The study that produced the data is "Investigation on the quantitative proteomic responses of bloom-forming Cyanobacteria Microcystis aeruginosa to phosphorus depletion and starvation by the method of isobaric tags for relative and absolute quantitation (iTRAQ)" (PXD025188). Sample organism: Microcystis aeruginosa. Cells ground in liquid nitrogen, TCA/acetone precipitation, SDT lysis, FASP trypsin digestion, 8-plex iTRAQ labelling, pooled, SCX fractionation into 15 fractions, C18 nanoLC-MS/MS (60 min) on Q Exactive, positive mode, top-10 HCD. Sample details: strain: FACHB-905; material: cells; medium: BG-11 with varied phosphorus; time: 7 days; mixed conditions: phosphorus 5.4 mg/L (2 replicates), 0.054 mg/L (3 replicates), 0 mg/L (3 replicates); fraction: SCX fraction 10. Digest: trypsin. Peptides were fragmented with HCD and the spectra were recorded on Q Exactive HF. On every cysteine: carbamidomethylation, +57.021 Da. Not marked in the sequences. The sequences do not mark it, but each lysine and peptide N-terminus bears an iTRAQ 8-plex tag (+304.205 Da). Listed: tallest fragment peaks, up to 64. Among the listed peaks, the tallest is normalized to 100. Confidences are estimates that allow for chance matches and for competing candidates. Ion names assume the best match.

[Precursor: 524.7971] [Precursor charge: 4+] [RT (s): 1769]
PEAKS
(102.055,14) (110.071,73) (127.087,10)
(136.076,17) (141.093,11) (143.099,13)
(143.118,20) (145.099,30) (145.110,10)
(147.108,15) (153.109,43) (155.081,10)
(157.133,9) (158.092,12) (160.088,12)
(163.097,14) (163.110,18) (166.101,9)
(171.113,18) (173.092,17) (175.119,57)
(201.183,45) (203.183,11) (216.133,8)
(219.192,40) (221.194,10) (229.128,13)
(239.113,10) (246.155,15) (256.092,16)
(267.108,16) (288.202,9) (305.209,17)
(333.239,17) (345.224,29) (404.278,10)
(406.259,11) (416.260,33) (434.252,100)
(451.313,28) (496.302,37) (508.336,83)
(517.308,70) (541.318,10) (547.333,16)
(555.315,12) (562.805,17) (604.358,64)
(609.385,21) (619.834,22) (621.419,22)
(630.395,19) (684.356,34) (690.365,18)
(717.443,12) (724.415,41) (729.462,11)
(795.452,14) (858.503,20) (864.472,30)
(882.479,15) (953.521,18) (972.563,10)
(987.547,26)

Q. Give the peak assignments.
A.
  175.119 y1
  246.155 y2
  345.224 y3
  416.260 y4
  517.308 y5
  630.395 y6
  729.462 y7
  858.503 y8
  987.547 y9
  562.805 y10²⁺
  690.365 y13²⁺
  434.252 b1
  547.333 b2
  604.358 b3
  717.443 b4
  972.563 b7
  555.315 b8²⁺
  619.834 b9²⁺
  684.356 b10²⁺
  158.092 y1-NH3
  229.128 y2-NH3
  406.259 a1
  127.087 GP-CO internal
  143.118 LG-CO internal
  155.081 GP internal
  171.113 LG internal
  173.092 TA internal
  239.113 TH internal
  267.108 HE internal
  102.055 immonium E
  110.071 immonium H
  305.209 whole tag

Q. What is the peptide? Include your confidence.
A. ELGLGPTHEEVITAVAR (secure)